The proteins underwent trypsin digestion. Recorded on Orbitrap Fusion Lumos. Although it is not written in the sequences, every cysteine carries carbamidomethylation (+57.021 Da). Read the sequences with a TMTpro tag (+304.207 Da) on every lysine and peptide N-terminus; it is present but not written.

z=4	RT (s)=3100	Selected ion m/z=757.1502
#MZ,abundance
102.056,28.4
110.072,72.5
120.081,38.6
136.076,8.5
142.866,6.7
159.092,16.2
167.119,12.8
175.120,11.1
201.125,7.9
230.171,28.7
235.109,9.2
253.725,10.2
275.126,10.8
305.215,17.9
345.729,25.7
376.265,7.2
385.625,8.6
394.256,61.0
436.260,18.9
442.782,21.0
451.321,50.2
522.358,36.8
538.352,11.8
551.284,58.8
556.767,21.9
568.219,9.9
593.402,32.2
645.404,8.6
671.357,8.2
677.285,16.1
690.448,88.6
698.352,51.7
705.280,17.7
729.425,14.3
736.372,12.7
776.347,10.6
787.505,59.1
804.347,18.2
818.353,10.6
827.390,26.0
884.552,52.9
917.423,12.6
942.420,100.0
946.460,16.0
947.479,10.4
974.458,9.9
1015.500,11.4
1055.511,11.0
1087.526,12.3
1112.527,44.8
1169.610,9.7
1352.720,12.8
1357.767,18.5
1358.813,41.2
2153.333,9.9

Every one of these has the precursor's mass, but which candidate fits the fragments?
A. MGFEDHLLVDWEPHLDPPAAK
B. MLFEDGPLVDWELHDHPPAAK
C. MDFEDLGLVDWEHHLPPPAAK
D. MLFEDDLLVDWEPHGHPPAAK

C - MDFEDLGLVDWEHHLPPPAAK.

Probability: 0.99
Peak assignments: b(5)+ = 942.420, y(4)+ = 690.448, imm H = 110.072, y(5)++ = 394.256, y(5)+ = 787.505, b(2)+ = 551.284, y(6)+ = 884.552, b(3)+ = 698.352, y(1)+ = 451.321, b(7)+ = 1112.527, imm F = 120.081, y(2)+ = 522.358, y(3)+ = 593.402, imm E = 102.056, b(4)+ = 827.390, y(4)++ = 345.729, y(6)++ = 442.782, b(1)+ = 436.260, intact tag = 305.215, imm W = 159.092, b(13)++ = 946.460, b(6)+ = 1055.511, int HH = 275.126, int DWEH = 568.219